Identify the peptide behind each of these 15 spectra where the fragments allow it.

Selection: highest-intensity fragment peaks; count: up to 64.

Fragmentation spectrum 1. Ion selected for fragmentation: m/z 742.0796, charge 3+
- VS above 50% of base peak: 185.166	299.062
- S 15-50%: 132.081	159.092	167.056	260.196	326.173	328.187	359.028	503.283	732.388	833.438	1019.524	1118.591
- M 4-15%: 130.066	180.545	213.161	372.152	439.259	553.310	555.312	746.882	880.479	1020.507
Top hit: VIDLNPDLIIVWTTQGADIK
Assignment confidence: confident
Formula: C102H166N24O31
Fragment assignments: 159.092 imm W, 185.166 a2, 213.161 b2, 260.196 y2, 326.173 int. PDL, 328.187 b3, 372.152 int. QGAD, 439.259 int. PDLI, 503.283 y5, 555.312 b5, 732.388 y7, 833.438 y8, 880.479 b8, 1019.524 y9, 1118.591 y10

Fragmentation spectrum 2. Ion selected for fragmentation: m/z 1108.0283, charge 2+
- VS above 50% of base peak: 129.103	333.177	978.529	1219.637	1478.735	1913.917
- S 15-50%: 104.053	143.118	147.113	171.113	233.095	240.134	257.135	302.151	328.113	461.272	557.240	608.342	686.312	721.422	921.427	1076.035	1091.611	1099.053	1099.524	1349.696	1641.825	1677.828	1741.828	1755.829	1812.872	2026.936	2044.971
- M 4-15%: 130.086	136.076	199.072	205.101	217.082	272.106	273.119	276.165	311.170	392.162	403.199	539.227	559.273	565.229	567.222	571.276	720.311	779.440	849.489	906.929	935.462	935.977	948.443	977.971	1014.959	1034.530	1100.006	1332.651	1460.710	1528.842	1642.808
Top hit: GIMTGNYEEEIEQLFKGEK
Assignment confidence: confident
Formula: C97H151N23O34S
Fragment assignments: 104.053 imm M, 129.103 y1-H2O, 130.086 y1-NH3, 136.076 imm Y, 143.118 a2, 147.113 y1, 171.113 b2, 205.101 int. MT-CO, 233.095 int. MT, 273.119 int. TGN, 302.151 b3, 333.177 y3, 403.199 b4, 461.272 y4, 557.240 b6-NH3, 608.342 y5, 720.311 b7-NH3, 721.422 y6, 849.489 y7, 906.929 y15(2+), 948.443 y16-H2O(2+), 978.529 y8, 1091.611 y9, 1099.524 parent-NH3(2+), 1332.651 y11-NH3, 1349.696 y11, 1460.710 y12-H2O, 1478.735 y12, 1641.825 y13, 1755.829 y14, 1812.872 y15, 1913.917 y16, 2026.936 y17-H2O, 2044.971 y17

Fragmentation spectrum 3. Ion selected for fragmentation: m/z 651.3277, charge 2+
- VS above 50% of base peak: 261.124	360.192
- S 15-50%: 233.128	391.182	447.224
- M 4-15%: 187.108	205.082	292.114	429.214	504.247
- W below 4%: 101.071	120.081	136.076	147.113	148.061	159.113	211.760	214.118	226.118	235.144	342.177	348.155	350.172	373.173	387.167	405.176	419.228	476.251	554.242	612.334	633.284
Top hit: TGITIM[+15.9949]YMVEK
Assignment confidence: unlikely
Competing matches: TGITIMYM[+15.9949]VEK (unlikely)
Fragment assignments for the leading candidate: 136.076 imm Y, 147.113 y1

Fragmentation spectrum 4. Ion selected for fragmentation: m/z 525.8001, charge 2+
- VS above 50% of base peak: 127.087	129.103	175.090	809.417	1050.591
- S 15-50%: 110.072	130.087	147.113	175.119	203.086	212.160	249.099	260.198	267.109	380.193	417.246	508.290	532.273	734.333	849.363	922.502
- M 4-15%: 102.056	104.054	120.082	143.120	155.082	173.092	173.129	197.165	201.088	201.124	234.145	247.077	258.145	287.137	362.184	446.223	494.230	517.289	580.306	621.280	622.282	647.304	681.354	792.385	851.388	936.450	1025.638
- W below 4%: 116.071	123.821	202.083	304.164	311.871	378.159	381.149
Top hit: KIQTYIER
Assignment confidence: confident
Formula: C47H79N13O14
Fragment assignments: 102.056 imm E, 175.119 y1, 287.137 y2-NH3, 304.164 y2, 417.246 y3, 517.289 parent-NH3(2+), 580.306 y4, 681.354 y5, 792.385 y6-NH3, 809.417 y6, 922.502 y7, 1050.591 parent

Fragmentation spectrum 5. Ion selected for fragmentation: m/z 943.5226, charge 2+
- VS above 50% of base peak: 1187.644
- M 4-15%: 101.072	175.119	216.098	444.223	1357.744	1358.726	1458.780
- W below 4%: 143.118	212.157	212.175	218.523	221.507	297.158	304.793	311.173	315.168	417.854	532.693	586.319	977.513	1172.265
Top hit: VSQLTGIPLSIFSVGPDR
Assignment confidence: probable
Formula: C85H140N22O26
Fragment assignments: 101.072 imm Q, 175.119 y1, 216.098 int. SQ, 297.158 b3-H2O, 315.168 b3, 444.223 y4, 586.319 b6, 977.513 y9, 1187.644 y11, 1357.744 y13, 1458.780 y14

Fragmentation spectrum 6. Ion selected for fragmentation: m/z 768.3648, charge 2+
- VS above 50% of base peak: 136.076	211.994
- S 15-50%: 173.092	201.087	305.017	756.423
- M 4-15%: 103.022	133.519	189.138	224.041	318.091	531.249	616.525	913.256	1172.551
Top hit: EAYSDDVPEGQVVK
Assignment confidence: possible
Fragment assignments: 136.076 imm Y, 173.092 a2, 201.087 b2, 318.091 int. SDD, 756.423 y7

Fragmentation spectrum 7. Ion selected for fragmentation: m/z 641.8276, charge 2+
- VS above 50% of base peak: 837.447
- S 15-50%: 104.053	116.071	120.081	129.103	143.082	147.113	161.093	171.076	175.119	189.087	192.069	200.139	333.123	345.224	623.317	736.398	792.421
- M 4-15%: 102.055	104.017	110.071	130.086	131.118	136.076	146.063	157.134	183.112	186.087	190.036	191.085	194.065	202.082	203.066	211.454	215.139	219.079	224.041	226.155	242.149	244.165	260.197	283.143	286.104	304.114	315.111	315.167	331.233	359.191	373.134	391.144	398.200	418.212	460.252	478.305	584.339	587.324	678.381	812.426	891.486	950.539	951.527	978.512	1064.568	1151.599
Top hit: MSNITIYDVAR
Assignment confidence: confident
Formula: C55H91N15O18S
Fragment assignments: 104.053 imm M, 136.076 imm Y, 175.119 y1, 191.085 a2, 219.079 b2, 315.111 b3-H2O, 315.167 int. SNI, 333.123 b3, 345.224 y3, 460.252 y4, 623.317 y5, 736.398 y6, 837.447 y7, 950.539 y8, 1064.568 y9, 1151.599 y10

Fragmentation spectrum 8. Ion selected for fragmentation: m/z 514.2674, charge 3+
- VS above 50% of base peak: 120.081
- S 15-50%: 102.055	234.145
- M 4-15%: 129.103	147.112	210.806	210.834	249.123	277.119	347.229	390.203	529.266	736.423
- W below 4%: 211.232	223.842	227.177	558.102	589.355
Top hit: DKDAVFEFEILSK
Assignment confidence: confident
Formula: C71H109N15O23
Fragment assignments: 102.055 imm E, 120.081 imm F, 129.103 y1-H2O, 147.112 y1, 227.177 int. IL, 234.145 y2, 249.123 int. FE-CO, 277.119 int. FE, 347.229 y3, 390.203 int. FEI, 529.266 b5, 589.355 y5, 736.423 y6

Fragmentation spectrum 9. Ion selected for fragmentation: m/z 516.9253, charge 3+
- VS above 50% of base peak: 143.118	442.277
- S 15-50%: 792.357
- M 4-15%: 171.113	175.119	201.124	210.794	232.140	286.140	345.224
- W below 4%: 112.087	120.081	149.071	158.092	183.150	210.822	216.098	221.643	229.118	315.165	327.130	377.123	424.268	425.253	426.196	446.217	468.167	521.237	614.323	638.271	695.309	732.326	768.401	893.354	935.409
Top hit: [+42.0106]-MGKMDEM[+15.9949]ILVAPR
Assignment confidence: unlikely
Competing matches: [+42.0106]-MGKM[+15.9949]DEMILVAPR (unlikely); [+42.0106]-M[+15.9949]GKMDEMILVAPR (unlikely)
Fragment assignments for the leading candidate: 112.087 imm R-NH3, 158.092 y1-NH3, 175.119 y1, 221.643 y4(2+), 424.268 y4-H2O, 425.253 y4-NH3, 442.277 y4

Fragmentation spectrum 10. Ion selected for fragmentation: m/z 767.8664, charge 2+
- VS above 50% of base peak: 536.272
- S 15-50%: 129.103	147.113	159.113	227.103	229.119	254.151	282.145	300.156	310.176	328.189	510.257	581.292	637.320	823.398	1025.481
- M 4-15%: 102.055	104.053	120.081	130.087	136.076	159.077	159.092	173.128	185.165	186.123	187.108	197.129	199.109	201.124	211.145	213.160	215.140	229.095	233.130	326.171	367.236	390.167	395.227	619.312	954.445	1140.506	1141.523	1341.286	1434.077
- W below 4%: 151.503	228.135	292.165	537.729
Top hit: [-17.0265]-QAVLDAMWTPEYK
Assignment confidence: confident
Formula: C71H103N15O21S
Fragment assignments: 102.055 imm E, 104.053 imm M, 129.103 y1-H2O, 130.087 y1-NH3, 136.076 imm Y, 147.113 y1, 159.092 imm W, 185.165 int. VL-CO, 199.109 int. TP, 201.124 int. LD-CO, 213.160 int. VL, 227.103 int. PE, 229.119 int. LD, 254.151 a3, 282.145 b3, 292.165 y2-H2O, 300.156 int. LDA, 310.176 y2, 328.189 int. VLD, 367.236 a4, 390.167 int. PEY, 395.227 b4, 510.257 b5, 536.272 y4, 581.292 b6, 619.312 y5-H2O, 637.320 y5, 823.398 y6, 954.445 y7, 1025.481 y8, 1140.506 y9

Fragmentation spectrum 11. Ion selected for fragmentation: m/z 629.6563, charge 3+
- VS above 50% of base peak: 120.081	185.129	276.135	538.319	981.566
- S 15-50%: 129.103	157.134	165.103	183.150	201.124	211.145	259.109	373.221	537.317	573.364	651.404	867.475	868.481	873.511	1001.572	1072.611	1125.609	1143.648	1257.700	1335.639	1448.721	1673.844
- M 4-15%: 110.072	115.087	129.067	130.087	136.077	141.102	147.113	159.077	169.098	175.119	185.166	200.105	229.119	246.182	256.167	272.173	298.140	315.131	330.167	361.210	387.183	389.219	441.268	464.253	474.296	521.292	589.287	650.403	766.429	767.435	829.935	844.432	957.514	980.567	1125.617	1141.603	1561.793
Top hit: DIPLISSMGAANKTDPTR
Assignment confidence: probable
Formula: C79H135N23O28S
Fragment assignments: 175.119 y1, 201.124 a2, 229.119 b2, 373.221 y3, 829.935 y16(2+), 1335.639 y13, 1448.721 y14, 1561.793 y15

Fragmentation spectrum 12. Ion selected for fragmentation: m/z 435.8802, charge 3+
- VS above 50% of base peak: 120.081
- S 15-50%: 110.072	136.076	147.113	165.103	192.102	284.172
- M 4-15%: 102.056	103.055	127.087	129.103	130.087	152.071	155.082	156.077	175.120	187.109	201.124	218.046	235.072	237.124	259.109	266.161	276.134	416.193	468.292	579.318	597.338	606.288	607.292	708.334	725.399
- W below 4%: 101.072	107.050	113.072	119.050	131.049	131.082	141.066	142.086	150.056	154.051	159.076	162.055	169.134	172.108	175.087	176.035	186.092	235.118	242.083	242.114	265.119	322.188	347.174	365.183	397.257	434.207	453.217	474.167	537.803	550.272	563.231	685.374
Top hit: FQASM[+15.9949]GAEAIHK
Assignment confidence: confident
Formula: C56H88N16O18S
Fragment assignments: 101.072 imm Q, 102.056 imm E, 110.072 imm H, 120.081 imm F, 129.103 y1-H2O, 130.087 y1-NH3, 131.082 int. AS-CO, 141.066 int. AS-H2O, 147.113 y1, 159.076 int. AS, 259.109 b2-NH3, 266.161 y2-H2O, 276.134 b2, 284.172 y2, 322.188 int. AIH, 347.174 b3, 397.257 y3, 416.193 b4-H2O, 434.207 b4, 468.292 y4, 563.231 b5-H2O, 579.318 y5-H2O, 597.338 y5, 725.399 y7

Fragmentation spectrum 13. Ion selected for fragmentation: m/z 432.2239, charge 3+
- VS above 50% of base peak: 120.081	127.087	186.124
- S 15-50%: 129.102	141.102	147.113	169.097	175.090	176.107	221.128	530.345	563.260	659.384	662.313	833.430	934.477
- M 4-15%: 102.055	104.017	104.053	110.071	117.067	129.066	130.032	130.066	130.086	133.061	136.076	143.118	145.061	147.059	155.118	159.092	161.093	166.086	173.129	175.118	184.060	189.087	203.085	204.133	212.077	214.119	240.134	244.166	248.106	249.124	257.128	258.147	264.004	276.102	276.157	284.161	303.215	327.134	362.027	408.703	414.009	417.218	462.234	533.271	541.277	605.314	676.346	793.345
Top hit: NVFTC[+71.0371]ENIRK
Assignment confidence: probable
Fragment assignments: 102.055 imm E, 120.081 imm F, 129.102 y1-H2O, 130.086 y1-NH3, 147.113 y1, 186.124 a2, 214.119 b2, 303.215 y2, 408.703 y6-NH3(2+), 417.218 y6(2+), 462.234 b4, 530.345 y4, 541.277 y8(2+), 659.384 y5, 833.430 y6, 934.477 y7

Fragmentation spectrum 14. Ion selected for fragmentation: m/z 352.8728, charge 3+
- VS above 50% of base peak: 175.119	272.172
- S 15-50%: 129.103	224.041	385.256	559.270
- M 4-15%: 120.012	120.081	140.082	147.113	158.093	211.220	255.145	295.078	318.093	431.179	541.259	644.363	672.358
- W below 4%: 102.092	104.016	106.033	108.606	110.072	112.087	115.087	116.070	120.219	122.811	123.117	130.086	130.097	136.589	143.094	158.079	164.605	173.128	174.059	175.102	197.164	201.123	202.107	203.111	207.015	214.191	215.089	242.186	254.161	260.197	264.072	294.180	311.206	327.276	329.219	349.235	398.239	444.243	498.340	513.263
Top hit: KLSDDLLPR
Assignment confidence: confident
Formula: C46H81N13O15
Fragment assignments: 112.087 imm R-NH3, 136.589 y2(2+), 158.093 y1-NH3, 173.128 int. LS-CO, 175.119 y1, 201.123 int. LS, 214.191 a2, 242.186 b2, 254.161 y2-H2O, 255.145 y2-NH3, 272.172 y2, 311.206 b3-H2O, 318.093 int. SDD, 329.219 b3, 385.256 y3, 431.179 int. LSDD, 444.243 b4, 498.340 y4, 541.259 b5-H2O, 559.270 b5, 644.363 a6, 672.358 b6

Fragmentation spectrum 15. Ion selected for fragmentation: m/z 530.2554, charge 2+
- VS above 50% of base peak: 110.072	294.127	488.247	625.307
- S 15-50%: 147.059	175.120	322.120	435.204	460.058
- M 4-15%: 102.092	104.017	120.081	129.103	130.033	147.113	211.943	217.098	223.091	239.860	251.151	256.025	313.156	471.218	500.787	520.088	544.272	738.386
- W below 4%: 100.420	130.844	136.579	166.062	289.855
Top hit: C[+71.0371]FIHPSER
Assignment confidence: probable
Fragment assignments: 110.072 imm H, 120.081 imm F, 147.059 a1, 175.120 y1, 251.151 int. IH, 294.127 a2, 313.156 y5(2+), 322.120 b2, 435.204 b3, 471.218 y4-NH3, 488.247 y4, 625.307 y5, 738.386 y6

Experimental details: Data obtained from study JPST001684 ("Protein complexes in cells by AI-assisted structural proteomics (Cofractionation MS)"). The origin of the sample is Bacillus subtilis subsp. subtilis str. 168. For digestion, trypsin was used. The measurements were made on Q Exactive.